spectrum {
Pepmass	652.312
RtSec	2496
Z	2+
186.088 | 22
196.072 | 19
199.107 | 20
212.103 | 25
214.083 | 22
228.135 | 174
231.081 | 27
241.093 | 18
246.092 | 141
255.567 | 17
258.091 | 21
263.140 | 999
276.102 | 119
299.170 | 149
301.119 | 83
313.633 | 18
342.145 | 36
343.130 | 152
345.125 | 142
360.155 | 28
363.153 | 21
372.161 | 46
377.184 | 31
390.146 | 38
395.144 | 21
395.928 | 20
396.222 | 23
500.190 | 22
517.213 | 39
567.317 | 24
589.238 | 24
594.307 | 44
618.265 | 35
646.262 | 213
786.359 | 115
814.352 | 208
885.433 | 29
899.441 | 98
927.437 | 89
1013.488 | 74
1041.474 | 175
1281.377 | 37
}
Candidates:
- C[+57.0215]RAEEPALNML [99%]
PTMs: carbamidomethylation on C1
Chemical formula: C53H90N16O18S2
Calculated monoisotopic mass: 1302.6060 Da
Intensity explained: 73%
Bond coverage: 6 of 10
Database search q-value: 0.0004
Peptide ends: one end was not made by the enzyme
What each peak is:
m/z 263.14: y2
m/z 377.18: y3
m/z 517.21: b4
m/z 646.26: b5
m/z 372.16: b6^2+
m/z 814.35: b7
m/z 927.44: b8
m/z 1041.47: b9
m/z 360.16: y3-17
m/z 500.19: b4-17
m/z 363.15: b6-18^2+
m/z 618.27: a5
m/z 786.36: a7
m/z 899.44: a8
m/z 1013.49: a9
m/z 228.14: internal LN
m/z 246.09: internal NM
m/z 299.17: internal ALN
m/z 396.22: internal PALN

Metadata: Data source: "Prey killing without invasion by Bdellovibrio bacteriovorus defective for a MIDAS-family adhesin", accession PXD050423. The proteins were cleaved with trypsin. Setup: Q Exactive, HCD.